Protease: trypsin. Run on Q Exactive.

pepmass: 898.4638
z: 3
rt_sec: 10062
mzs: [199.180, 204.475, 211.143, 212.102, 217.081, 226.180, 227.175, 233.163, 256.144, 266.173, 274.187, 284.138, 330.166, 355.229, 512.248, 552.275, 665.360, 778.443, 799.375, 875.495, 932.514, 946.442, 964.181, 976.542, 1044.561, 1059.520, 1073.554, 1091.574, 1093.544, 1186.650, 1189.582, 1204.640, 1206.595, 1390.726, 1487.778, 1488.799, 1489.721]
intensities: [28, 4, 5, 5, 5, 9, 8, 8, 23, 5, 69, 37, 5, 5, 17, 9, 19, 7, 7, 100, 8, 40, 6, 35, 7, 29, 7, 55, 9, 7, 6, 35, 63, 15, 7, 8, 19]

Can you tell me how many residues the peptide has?
It has 22 residues.

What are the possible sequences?
IFNEGTHFIFPWLDTPIIYDVR
Match probability: 0.99

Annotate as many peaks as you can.
875.50 → y7
274.19 → y2
1206.60 → b10
1091.57 → y9
946.44 → b8
284.14 → internal PW
976.54 → y8
1059.52 → b9
199.18 → internal II-CO
256.14 → internal PW-CO
665.36 → y5
1489.72 → b12
512.25 → internal PWLD
1390.73 → y11
552.28 → y4
233.16 → a2
227.18 → internal II
1487.78 → y12
1073.55 → y9-H2O
799.38 → b7
1186.65 → y10-H2O
778.44 → y6
217.08 → internal DT
211.14 → internal PI
330.17 → internal LDT